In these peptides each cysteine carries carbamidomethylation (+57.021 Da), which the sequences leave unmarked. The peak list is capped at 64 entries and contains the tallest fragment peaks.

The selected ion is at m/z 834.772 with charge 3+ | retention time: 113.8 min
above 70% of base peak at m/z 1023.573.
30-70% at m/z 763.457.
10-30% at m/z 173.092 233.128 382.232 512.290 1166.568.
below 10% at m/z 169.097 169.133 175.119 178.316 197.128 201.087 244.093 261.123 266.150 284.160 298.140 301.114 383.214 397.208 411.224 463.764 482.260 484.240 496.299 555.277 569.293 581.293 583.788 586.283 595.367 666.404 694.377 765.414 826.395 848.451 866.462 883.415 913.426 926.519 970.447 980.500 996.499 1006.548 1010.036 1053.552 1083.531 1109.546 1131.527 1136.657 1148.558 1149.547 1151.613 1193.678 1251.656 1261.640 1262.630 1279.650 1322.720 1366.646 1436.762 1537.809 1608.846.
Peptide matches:
1) AEPVSPAELATNEGIPYPAVIAHR	99%
Chemical formula: C112H176N30O35
Intensity explained: 80%
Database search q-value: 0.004
Specificity: one end was not made by the enzyme
Order not fixed by the main ion series: A1-E2, A7-L9, A22-H23
Peak annotations:
  175.12 y1
  383.21 y3
  496.30 y4
  595.37 y5
  666.40 y6
  763.46 y7
  382.23 y7 2+
  926.52 y8
  463.76 y8 2+
  1023.57 y9
  512.29 y9 2+
  1136.66 y10
  1193.68 y11
  1322.72 y12
  1436.76 y13
  1537.81 y14
  1608.85 y15
  1010.04 y19 2+
  1053.55 y20 2+
  1151.61 y22 2+
  201.09 b2
  298.14 b3
  397.21 b4
  484.24 b5
  581.29 b6
  1366.65 b14
  1006.55 y9-NH3
  173.09 a2
  1251.66 parent 2+
  169.10 int PA
  169.13 int PV-CO
  197.13 int PV
  233.13 int PY-CO
  244.09 int NE
  261.12 int PY
  266.15 int PVS-H2O
  284.16 int PVS
  301.11 int NEG
  411.22 int PAEL
  482.26 int PAELA

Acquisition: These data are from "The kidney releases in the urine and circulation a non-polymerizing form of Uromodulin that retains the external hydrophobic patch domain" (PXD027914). Sample conditions: organism: Homo sapiens; method: Orbitrap Fusion Lumos, trypsin digest, EThcD. Digestion of the proteins employed trypsin. Fragmentation by HCD.